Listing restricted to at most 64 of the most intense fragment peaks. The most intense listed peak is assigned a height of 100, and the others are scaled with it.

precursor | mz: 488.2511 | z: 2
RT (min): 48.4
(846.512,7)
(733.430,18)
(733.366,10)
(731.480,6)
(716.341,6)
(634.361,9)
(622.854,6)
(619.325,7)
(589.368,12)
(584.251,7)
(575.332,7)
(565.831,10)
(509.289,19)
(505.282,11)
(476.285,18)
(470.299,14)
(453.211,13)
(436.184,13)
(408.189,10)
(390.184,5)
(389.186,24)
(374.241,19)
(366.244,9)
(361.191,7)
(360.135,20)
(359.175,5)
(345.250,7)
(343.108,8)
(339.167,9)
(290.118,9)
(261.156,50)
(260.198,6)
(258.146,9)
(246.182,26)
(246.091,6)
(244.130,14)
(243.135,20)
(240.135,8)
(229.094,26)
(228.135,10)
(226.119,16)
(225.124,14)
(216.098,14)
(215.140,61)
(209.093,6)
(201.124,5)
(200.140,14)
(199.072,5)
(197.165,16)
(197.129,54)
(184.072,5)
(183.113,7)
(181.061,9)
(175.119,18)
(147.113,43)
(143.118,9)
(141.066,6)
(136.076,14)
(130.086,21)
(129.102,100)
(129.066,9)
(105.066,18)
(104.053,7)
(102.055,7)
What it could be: {"ELNNMINK": "99%"}
Mods: none
Elemental formula: C40H70N12O14S
Error: +2.2 ppm
Backbone bonds with an ion: 6 of 7
Order taken from the database: E1-L2
Matched peaks:
102.055 → a_1
104.053 → imm. M
129.102 → y_1-18
130.086 → y_1-17
147.113 → y_1
215.140 → a_2
225.124 → b_2-18
243.135 → b_2
244.130 → y_2-17
261.156 → y_2
339.167 → b_3-18
359.175 → internal NMI
360.135 → internal NNM
374.241 → y_3
453.211 → b_4-18
505.282 → y_4
584.251 → b_5-18
619.325 → y_5
716.341 → y_6-17
733.366 → y_6
Likely interfering peptide: KIVSAMVVK (2+, m/z 487.81): y_2 246.182, y_3 345.250, y_6 634.361, y_7 733.430, y_8 846.512

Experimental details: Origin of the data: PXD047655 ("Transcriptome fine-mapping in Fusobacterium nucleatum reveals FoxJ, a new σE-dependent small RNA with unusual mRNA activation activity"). The sample derives from Fusobacterium nucleatum subsp. nucleatum ATCC 23726. Recorded for this sample: strain: ATCC 23726; material: cells; genome: NZ_CP028109.1. Enzymatic digestion was performed using trypsin. These are HCD spectra acquired on Orbitrap Fusion.